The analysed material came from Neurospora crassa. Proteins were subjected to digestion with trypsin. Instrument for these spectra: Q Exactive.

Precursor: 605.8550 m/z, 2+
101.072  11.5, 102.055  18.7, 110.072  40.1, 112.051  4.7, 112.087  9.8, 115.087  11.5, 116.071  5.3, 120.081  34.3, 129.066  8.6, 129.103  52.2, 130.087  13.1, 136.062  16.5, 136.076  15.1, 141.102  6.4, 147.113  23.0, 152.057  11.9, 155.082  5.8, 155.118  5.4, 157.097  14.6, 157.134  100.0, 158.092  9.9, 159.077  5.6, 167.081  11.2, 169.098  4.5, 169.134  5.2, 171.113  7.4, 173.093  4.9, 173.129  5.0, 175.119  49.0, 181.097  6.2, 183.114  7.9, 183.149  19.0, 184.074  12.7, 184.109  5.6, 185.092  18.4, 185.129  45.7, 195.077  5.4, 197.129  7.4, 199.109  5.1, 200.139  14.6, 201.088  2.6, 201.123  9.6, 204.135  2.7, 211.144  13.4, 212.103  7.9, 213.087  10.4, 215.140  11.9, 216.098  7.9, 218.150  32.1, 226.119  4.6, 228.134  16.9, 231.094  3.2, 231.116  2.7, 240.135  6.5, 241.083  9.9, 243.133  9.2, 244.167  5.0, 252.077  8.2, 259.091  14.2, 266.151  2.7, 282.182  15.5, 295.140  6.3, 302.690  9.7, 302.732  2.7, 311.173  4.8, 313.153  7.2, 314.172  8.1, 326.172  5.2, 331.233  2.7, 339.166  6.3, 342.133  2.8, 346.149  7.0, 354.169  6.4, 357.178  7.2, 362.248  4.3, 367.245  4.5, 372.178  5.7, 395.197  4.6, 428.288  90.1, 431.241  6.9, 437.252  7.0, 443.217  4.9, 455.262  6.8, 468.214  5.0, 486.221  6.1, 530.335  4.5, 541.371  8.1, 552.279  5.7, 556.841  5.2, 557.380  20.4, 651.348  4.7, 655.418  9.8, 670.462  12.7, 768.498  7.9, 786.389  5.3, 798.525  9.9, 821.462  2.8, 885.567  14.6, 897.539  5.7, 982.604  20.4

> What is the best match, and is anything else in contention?
1) ALEEINIPIAK - firm, 99%

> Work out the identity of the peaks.
y1 147.11
y2 218.15
y3 331.23
y4 428.29
y5 541.37
y6 655.42
y7 768.50
y8 897.54
b2 185.13
b3 314.17
b4 443.22
y1-H2O 129.10
y1-NH3 130.09
y2-H2O 200.14
y2-NH3 201.12
a2 157.13
int PIA 282.18
int EIN-H2O 339.17
int LEE-H2O 354.17
int EIN 357.18
int LEE 372.18
int EEIN 486.22
Imm-E 102.06

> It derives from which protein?
Carbamoyl phosphate synthase arginine-specific large chain, mitochondrial (arg-3, Q7SH52), residues 219 to 229.